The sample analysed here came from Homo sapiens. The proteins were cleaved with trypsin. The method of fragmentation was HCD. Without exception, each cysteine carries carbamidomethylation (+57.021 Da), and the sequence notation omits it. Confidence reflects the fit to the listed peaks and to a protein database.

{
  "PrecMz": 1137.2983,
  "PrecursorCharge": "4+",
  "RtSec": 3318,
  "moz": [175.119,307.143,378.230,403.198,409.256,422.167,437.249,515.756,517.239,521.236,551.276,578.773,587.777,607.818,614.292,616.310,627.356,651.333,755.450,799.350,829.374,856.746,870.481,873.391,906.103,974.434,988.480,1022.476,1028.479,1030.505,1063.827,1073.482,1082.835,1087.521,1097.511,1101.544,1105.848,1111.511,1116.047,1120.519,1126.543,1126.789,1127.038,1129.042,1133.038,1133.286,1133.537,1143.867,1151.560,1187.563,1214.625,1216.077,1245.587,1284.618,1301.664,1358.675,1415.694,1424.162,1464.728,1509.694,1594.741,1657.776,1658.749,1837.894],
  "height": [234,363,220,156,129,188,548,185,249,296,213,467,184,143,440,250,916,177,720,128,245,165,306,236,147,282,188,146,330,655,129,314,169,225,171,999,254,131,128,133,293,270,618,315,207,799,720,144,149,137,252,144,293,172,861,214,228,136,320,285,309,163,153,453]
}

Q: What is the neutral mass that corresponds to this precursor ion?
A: 4545.164 Da, found by subtracting 1.00728 from the m/z and multiplying the difference by 4.

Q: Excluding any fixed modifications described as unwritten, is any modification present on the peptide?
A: Yes, the peptide bears carbamylation on the N-terminus.

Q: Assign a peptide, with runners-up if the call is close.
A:
1) [+43.0058]-ALCDRDVTVTAIGIGDMFHEKHESENLYSIACDKPQQVR (prob. 99%)

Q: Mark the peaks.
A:
| m/z | ion |
|---|---|
| 175.119 | y1 |
| 378.230 | y6(2+) |
| 515.756 | y8(2+) |
| 551.276 | y9(2+) |
| 578.773 | b10-H2O(2+) |
| 587.777 | b10(2+) |
| 607.818 | y10(2+) |
| 614.292 | b11-H2O(2+) |
| 627.356 | y5 |
| 651.333 | y11(2+) |
| 755.450 | y6 |
| 856.746 | y21(3+) |
| 870.481 | y7 |
| 873.391 | b7 |
| 974.434 | b8 |
| 1030.505 | y8 |
| 1087.521 | y18(2+) |
| 1101.544 | y9 |
| 1111.511 | b29(3+) |
| 1133.038 | parent-NH3(4+) |
| 1133.286 | parent-NH3(4+) iso1 |
| 1133.537 | parent-NH3(4+) iso2 |
| 1151.560 | y19(2+) |
| 1214.625 | y10 |
| 1216.077 | y20(2+) |
| 1245.587 | b11 |
| 1284.618 | y21(2+) |
| 1301.664 | y11 |
| 1358.675 | b12 |
| 1415.694 | b13 |
| 1464.728 | y12 |
| 1509.694 | y25(2+) |
| 1594.741 | y27(2+) |
| 1657.776 | b29-H2O(2+) |